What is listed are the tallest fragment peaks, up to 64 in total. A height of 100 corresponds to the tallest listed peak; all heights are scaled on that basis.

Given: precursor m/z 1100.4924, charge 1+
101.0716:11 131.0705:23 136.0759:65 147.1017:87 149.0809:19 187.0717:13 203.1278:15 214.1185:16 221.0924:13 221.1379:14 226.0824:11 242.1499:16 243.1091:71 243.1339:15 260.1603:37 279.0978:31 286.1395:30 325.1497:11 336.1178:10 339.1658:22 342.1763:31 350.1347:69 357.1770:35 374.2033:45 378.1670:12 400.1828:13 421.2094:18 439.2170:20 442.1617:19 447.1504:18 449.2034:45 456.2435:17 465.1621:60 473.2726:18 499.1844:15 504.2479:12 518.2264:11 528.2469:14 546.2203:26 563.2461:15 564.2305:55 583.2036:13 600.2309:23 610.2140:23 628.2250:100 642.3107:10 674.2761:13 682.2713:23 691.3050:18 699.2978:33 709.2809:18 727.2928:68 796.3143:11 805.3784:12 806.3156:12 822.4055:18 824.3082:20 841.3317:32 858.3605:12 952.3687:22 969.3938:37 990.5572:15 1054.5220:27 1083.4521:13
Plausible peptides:
1. YDYGEVNQL (99%)
Mods: none
Formula: C49H69N11O18
Precursor error: +2.7 ppm
Bond coverage: 7 of 8
Observed mass: 1099.485 Da
Annotated peaks: b(5) 628.23 | internal YGE 350.13 | b(6) 727.29 | immonium Y 136.08 | internal DYGE 465.16 | y(3) 374.20 | internal YGEV 449.20 | b(8) 969.39 | y(2) 260.16 | a(6) 699.30 | b(7) 841.33 | b(2) 279.10 | internal VNQ 342.18 | internal GEV 286.14 | b(5)-H2O 610.21 | a(5) 600.23 | b(8)-NH3 952.37 | b(7)-NH3 824.31 | b(3) 442.16 | b(6)-H2O 709.28 | y(4) 473.27 | y(7) 822.41 | y(4)-NH3 456.24 | y(2)-H2O 242.15 | b(4) 499.18 | internal GEVN 400.18 | y(7)-NH3 805.38 | immonium Q 101.07 | y(6)-NH3 642.31 | internal DYG 336.12

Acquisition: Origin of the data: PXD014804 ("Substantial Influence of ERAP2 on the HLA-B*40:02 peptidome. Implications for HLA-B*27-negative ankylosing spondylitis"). The biological source of the sample is Homo sapiens. The sample: strain: HMy2.C1R transfected with HLA-B*40:02; material: B lymphoblastoid cells; extract: HLA class I-bound peptides (W6/32 immunoaffinity, acid elution). These peptides were analyzed without prior protease digestion. MS2 spectra: HCD, acquired on Q Exactive.